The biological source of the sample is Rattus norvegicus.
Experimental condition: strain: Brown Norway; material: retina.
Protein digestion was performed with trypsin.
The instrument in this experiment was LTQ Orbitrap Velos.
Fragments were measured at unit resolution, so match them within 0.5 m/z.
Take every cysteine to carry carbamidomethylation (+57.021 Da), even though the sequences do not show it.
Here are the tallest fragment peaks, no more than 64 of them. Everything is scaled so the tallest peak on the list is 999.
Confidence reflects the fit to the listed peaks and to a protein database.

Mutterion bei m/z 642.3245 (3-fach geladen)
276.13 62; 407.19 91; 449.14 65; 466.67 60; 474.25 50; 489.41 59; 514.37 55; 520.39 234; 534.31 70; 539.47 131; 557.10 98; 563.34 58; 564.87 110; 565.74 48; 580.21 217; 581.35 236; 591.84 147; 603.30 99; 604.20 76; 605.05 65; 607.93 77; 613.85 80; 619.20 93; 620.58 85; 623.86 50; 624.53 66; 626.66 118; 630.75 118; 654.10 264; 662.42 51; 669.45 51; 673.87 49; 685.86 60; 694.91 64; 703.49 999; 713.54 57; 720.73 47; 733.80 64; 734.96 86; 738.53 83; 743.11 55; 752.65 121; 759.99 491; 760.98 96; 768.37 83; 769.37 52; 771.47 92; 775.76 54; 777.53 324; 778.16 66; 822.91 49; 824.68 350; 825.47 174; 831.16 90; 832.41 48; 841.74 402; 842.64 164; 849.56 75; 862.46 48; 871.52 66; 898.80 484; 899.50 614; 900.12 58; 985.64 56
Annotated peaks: 407.19 is b4; 489.41 is y10²⁺; 514.37 is y5-H2O; 520.39 is b5; 539.47 is b10²⁺; 603.30 is y12²⁺; 619.20 is b6 or y6; 654.10 is y13²⁺ or b13²⁺; 703.49 is y14²⁺; 759.99 is y15²⁺; 841.74 is y16²⁺; 849.56 is b8; 898.80 is y17²⁺
Peptide candidates:
1. GADYLVTEVEN(+0.98)GGSLGSKK [favoured]